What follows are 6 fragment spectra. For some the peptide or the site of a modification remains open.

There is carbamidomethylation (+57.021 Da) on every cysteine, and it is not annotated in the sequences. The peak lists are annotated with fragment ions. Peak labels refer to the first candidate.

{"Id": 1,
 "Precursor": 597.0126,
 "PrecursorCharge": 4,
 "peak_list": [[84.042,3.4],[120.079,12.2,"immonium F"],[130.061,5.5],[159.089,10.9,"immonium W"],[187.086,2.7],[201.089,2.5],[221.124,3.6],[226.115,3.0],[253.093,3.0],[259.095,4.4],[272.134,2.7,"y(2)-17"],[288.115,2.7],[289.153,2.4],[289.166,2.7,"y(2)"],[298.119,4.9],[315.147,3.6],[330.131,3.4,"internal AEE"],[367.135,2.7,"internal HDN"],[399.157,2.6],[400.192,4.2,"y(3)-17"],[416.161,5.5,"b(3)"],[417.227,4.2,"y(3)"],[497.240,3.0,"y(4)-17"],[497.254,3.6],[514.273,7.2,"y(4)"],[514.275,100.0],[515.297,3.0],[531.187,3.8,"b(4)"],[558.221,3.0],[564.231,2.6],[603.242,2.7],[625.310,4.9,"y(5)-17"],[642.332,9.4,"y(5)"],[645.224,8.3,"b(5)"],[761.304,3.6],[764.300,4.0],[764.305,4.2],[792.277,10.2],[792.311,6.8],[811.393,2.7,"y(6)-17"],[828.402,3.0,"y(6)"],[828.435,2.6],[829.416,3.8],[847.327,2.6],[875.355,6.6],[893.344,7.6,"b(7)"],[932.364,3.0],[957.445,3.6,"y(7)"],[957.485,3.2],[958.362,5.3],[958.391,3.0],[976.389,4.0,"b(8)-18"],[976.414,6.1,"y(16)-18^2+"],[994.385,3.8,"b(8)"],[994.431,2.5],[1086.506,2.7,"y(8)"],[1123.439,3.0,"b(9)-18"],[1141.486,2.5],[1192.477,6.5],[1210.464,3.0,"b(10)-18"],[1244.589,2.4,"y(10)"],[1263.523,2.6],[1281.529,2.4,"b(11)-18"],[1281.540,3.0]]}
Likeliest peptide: DYHDNFTTFSAEEWQPQNR
Confidence: near certain, 99%
Precursor error: +5.0 ppm | Observed mass: 2384.021 Da | Order taken from the database: D1-H3, F6-T7, S10-A11, N18-R19

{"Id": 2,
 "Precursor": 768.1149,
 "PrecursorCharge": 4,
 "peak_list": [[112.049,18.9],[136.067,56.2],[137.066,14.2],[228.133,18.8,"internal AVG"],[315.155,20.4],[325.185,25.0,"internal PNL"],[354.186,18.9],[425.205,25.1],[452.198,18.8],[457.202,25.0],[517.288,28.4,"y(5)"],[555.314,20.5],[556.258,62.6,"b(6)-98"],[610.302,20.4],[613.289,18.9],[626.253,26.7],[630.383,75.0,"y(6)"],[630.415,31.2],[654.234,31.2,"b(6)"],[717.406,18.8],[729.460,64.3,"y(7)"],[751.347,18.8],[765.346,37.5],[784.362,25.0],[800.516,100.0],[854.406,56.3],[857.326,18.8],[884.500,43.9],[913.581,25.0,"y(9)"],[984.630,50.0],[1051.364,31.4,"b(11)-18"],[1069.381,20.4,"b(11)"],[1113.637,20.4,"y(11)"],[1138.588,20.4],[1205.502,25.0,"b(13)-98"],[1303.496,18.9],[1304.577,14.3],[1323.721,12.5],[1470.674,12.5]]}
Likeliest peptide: GMNT[Phospho]AVGDEGGYAPNLGSNAEALAVIAEAVK
Confidence: very likely, 85%
Precursor error: +4.7 ppm | Observed mass: 3068.430 Da | Order taken from the database: G1-V6, G7-G11, Y12-A20, E21-A22, L23-A24, A27-K31

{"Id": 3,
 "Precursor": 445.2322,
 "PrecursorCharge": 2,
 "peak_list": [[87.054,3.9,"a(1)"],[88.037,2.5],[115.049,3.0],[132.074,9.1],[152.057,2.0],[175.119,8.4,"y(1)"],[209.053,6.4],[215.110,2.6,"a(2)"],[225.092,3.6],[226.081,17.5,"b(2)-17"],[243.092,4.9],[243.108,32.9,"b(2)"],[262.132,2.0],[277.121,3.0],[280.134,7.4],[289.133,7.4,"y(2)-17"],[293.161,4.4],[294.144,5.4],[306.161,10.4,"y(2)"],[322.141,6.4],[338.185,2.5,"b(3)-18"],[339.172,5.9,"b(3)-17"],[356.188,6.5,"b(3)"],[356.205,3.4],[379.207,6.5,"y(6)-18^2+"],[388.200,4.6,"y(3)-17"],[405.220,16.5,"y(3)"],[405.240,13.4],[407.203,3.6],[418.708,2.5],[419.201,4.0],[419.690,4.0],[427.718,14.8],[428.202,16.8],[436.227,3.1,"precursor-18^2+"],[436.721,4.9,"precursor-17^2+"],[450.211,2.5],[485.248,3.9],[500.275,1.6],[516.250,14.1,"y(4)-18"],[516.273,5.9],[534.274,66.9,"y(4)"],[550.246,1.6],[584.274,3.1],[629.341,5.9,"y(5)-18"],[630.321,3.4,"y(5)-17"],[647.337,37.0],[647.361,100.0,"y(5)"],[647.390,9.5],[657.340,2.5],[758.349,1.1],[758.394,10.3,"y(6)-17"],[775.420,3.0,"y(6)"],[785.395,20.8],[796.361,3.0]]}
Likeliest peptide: NQLEVMR
Confidence: near certain, 99%
Precursor error: +1.2 ppm | Observed mass: 888.450 Da | Order taken from the database: none

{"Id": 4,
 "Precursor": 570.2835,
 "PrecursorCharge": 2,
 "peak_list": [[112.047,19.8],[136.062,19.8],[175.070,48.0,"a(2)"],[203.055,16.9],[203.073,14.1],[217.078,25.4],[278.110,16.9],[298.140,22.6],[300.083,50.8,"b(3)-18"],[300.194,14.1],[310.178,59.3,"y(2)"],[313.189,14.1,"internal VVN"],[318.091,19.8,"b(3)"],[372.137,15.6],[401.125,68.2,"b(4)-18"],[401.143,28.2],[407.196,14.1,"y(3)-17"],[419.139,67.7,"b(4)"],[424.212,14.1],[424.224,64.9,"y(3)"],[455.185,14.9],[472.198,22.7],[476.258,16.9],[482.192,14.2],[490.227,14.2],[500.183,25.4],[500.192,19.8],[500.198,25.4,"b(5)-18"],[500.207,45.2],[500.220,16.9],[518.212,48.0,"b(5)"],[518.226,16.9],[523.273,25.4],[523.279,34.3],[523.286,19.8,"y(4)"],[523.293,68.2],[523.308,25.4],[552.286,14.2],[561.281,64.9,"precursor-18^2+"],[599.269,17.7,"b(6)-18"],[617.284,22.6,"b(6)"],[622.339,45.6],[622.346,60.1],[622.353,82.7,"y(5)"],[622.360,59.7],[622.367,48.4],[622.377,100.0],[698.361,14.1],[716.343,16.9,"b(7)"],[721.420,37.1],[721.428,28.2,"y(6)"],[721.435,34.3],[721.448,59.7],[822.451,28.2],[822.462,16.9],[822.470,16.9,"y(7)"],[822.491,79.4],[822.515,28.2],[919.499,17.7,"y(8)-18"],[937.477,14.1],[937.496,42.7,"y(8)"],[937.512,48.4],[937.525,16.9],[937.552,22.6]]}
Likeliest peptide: DSDTVVVNYK
Confidence: near certain, 99%
Precursor error: +1.6 ppm | Observed mass: 1138.552 Da | Order taken from the database: D1-S2, Y9-K10

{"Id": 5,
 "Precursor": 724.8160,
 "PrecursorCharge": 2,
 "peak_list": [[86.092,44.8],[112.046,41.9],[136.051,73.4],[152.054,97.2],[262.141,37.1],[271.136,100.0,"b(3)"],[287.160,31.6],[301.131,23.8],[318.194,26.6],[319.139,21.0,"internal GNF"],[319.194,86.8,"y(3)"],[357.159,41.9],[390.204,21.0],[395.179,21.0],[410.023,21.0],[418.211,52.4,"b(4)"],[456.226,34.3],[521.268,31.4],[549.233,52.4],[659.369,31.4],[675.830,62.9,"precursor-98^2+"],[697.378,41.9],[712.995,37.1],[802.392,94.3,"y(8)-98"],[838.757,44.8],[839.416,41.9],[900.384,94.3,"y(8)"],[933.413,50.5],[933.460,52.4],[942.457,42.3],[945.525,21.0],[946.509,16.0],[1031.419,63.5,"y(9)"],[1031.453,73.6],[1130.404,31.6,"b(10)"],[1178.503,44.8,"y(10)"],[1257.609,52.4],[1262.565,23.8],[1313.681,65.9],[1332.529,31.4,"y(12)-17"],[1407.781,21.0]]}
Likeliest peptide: VGNFMDDS[Phospho]AITAK
Confidence: likely, 80%
Competing matches: VGNFMDDSAIT[Phospho]AK [long shot, 10%]
These differ only in where the modification sits.
Observed mass: 1447.617 Da

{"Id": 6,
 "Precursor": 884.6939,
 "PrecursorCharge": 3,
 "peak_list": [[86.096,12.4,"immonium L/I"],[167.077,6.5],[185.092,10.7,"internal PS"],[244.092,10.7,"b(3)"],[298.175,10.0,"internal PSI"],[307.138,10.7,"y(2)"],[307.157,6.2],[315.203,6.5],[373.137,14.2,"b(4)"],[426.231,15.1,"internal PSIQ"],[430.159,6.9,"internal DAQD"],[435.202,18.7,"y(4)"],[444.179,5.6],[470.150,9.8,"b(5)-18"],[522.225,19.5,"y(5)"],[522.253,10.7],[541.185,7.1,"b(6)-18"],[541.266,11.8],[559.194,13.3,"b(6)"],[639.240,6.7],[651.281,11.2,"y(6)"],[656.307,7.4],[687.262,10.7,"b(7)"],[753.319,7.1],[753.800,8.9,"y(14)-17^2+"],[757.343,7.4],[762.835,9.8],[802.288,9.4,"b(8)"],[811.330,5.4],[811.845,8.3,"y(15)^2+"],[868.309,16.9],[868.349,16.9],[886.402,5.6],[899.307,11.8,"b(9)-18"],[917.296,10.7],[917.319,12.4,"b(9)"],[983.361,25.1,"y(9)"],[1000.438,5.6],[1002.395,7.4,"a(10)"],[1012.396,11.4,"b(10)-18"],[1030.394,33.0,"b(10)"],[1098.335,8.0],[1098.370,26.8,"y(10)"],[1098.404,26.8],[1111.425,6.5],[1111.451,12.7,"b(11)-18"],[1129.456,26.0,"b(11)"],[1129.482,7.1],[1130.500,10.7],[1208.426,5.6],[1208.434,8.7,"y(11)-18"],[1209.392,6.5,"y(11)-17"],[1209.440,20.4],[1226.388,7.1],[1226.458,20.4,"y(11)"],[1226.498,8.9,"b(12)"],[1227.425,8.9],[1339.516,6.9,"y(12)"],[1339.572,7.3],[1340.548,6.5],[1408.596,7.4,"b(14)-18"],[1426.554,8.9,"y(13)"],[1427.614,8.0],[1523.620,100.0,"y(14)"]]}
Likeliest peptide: DGAEDAQDDLVPSIQDDGCESGACK
Confidence: near certain, 99%
Precursor error: -0.0 ppm | Observed mass: 2651.060 Da | Order taken from the database: D1-A3, D5-A6, D17-C19, G22-A23, C24-K25

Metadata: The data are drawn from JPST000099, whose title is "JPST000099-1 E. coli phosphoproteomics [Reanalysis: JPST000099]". Sample source (organism): Escherichia coli. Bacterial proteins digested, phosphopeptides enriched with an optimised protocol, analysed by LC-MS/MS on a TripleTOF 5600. The digesting enzyme was trypsin. The data come from TripleTOF 5600.